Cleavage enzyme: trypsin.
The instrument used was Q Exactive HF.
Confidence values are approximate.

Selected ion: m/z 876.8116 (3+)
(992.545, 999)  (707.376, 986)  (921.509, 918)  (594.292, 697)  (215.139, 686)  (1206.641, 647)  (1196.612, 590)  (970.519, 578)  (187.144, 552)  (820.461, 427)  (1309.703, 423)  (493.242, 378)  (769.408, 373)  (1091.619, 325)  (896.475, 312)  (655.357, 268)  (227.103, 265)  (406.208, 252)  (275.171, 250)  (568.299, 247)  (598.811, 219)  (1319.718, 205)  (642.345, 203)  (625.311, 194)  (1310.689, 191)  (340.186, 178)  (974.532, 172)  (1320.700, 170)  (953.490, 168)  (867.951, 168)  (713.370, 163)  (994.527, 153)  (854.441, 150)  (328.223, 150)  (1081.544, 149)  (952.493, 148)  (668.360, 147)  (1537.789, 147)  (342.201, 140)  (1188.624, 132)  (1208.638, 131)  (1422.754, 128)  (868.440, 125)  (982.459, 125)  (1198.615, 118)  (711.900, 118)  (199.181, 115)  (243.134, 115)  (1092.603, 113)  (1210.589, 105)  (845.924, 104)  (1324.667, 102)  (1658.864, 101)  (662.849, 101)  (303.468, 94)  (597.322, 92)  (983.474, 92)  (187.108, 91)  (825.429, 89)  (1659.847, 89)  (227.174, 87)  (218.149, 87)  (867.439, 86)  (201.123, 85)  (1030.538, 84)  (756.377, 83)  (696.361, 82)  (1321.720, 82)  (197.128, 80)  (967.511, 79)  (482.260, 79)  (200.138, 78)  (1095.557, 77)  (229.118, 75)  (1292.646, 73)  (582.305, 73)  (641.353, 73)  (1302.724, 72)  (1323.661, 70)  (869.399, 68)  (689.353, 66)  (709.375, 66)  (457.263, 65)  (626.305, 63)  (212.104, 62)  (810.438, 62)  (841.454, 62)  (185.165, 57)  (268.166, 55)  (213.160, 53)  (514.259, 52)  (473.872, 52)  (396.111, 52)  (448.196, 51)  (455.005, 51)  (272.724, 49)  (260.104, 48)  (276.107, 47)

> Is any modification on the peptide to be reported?
No, none.

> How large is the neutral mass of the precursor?
The value is 2627.413 Da, the product of (m/z − 1.00728) and 3.

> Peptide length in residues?
25 amino acid residues.

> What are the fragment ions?
218.149 (y(2) +AK) | 275.171 (y(3) +G) | 406.208 (y(4) +M) | 493.242 (y(5) +S) | 594.292 (y(6) +T) | 707.376 (y(7) +L) | 820.461 (y(8) +L) | 921.509 (y(9) +T) | 992.545 (y(10) +A) | 1091.619 (y(11) +V) | 1206.641 (y(12) +D) | 1319.718 (y(13) +I) | 215.139 (b(2) +TL) | 328.223 (b(3) +I) | 457.263 (b(4) +E) | 642.345 (b(6) +NA) | 970.519 (b(9) +AKE) | 1196.612 (b(11) +PE) | 598.811 (b(11)^2) | 1309.703 (b(12) +I) | 655.357 (b(12)^2) | 711.900 (b(13)^2 +I) | 1537.789 (b(14) +D) | 769.408 (b(14)^2) | 200.138 (y(2)-H2O) | 201.123 (y(2)-NH3) | 974.532 (y(10)-H2O) | 1188.624 (y(12)-H2O) | 197.128 (b(2)-H2O) | 625.311 (b(6)-NH3) | 696.361 (b(7)-NH3) | 953.490 (b(9)-NH3) | 810.438 (b(15)-NH3^2) | 896.475 (b(17)-NH3^2) | 187.144 (a(2)) | 199.181 (internal LI-CO) | 227.103 (internal EP) | 227.174 (internal LI) | 229.118 (internal ID) | 243.134 (internal IE) | 260.104 (internal MGA) | 340.186 (internal PEI) | 342.201 (internal IID) | 568.299 (internal PEIID)

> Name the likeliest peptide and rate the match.
1) TLIENAAKEPEIIDVATLLTSMGAK (99%)

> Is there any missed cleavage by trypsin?
Total missed: 1 (after K8).

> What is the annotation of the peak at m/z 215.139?
m/z 215.139, ion b(2), the first 2 residues (TL), charge 1+.

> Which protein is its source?
UDP-N-acetylglucosamine 1-carboxyvinyltransferase (murA, A0ABM5M284), residues 180 to 204.